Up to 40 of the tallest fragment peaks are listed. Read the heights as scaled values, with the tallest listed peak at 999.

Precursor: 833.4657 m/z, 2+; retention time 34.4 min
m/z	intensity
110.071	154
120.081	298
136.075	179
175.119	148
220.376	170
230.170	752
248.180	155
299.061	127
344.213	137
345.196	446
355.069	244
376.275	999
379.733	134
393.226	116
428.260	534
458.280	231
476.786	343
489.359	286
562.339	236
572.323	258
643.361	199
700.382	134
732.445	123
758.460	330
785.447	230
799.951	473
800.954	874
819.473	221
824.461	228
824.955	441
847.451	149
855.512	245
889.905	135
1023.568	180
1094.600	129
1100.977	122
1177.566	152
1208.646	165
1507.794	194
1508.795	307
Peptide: [TMT6plex]-DINAGFSGGEIK[TMT6plex]
Estimated probability: 99%
PTMs: a TMT 6/10/11-plex tag on the N-terminus and a TMT 6/10/11-plex tag on K12 | Molecular formula: C68[13C]8H122N16[15N]2O23 | Precursor mass error: +1.7 ppm | Intensity explained: 49% | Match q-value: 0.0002 | Source protein: ABC transporter ATP-binding protein (DQK91_11760, A0A6P1ZJG6) | Protein positions: 126-137 | Protein's organism: Oceanidesulfovibrio marinus | Precursor neutral mass: 1664.917 Da
Ions assigned:
ion	m/z
y1 +K[TMT6plex]	376.275
y2 +I	489.359
y5 +GGE	732.445
y6 +S	819.473
y8 +GF	1023.568
y9 +A	1094.600
y10 +N	1208.646
b1 +[TMT6plex]-D	345.196
b2 +I	458.280
b3 +N	572.323
b4 +A	643.361
b5 +G	700.382
b6 +F	847.451
b10	1177.566
precursor-H2O++	824.461
precursor-NH3++	824.955
Imm-F	120.081
cleaved tag	230.170

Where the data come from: Derived from Oceanidesulfovibrio marinus. Sample conditions: run type: fraction series; strain: CS1; material: cells. The peptides come from proteins digested with trypsin. Note that the data were acquired on Q Exactive Plus with HCD fragmentation.